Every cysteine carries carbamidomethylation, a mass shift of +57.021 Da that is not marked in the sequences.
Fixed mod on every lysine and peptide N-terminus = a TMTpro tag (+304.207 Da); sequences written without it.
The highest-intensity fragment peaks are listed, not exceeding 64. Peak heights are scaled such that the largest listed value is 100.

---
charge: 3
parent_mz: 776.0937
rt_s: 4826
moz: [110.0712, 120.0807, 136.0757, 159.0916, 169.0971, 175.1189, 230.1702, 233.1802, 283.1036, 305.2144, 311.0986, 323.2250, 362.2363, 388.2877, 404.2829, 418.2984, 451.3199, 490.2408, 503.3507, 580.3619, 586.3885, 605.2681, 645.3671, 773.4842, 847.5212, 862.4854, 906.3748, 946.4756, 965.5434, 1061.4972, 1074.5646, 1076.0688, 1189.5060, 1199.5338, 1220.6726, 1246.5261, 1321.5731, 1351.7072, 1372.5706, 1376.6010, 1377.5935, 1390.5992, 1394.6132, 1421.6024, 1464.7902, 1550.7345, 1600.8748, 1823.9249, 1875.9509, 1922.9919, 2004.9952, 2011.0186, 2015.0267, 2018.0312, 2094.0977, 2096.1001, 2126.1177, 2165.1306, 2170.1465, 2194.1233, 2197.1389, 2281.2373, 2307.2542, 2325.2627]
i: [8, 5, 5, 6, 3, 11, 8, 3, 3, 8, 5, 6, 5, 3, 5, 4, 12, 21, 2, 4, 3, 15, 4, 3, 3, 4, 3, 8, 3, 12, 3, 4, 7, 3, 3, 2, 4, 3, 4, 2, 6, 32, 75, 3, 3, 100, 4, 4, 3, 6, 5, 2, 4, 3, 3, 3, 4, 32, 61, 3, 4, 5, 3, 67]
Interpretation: VVTEEIMTTTTITEK, carrying a sodium ion in place of a proton (+21.982 Da) at an undetermined site
Estimated probability: 40%
Lower-ranked matches: other (confidence 60%)
Ions assigned:
ion	m/z
cleaved tag	305.2144
b1+	404.2829
y1+	451.3199
b2+	503.3507
b3-H2O+	586.3885
b5+	862.4854
y8+	1220.6726
y9+	1351.7072
y10+	1464.7902
y13+	1823.9249
b14+	1875.9509
y14+	1922.9919

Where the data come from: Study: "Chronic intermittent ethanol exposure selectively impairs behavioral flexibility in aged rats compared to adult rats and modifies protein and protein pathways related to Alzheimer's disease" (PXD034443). The biological source of the sample is Rattus norvegicus. The sample: material: hippocampus; time: young adult (8 weeks old at start); tmt mix: ethanol gavage and water gavage rats; fraction: 24. Proteolytic enzyme: trypsin. The instrument used was Q Exactive HF.